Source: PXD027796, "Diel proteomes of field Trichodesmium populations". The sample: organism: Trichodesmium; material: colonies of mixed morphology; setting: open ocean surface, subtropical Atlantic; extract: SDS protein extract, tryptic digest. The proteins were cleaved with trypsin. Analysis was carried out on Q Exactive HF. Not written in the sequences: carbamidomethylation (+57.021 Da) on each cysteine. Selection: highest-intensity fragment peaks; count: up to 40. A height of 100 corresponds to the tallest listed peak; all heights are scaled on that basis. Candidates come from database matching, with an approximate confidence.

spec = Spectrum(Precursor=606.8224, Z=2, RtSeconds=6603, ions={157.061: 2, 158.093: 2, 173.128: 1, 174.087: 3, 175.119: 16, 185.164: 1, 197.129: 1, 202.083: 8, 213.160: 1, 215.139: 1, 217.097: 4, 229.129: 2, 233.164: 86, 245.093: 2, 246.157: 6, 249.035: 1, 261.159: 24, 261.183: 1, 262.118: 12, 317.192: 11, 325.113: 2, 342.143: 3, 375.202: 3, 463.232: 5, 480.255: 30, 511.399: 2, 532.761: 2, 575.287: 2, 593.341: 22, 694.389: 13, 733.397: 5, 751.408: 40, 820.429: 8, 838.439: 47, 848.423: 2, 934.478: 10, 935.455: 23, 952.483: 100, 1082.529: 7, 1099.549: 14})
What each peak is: 175.119 -> y1 | 246.157 -> y2 | 317.192 -> y3 | 480.255 -> y4 | 593.341 -> y5 | 694.389 -> y6 | 751.408 -> y7 | 838.439 -> y8 | 952.483 -> y9 | 1099.549 -> y10 | 261.159 -> b2 | 375.202 -> b3 | 158.093 -> y1-NH3 | 229.129 -> y2-NH3 | 463.232 -> y4-NH3 | 820.429 -> y8-H2O | 934.478 -> y9-H2O | 935.455 -> y9-NH3 | 1082.529 -> y10-NH3 | 233.164 -> a2 | 174.087 -> NS-CO internal | 197.129 -> TL-H2O internal | 202.083 -> NS internal | 215.139 -> TL internal | 262.118 -> FN internal
Match: LFNSGTLYAAR (prob. 0.99)
Modifications: none | Calculated mass: 1211.6299 Da | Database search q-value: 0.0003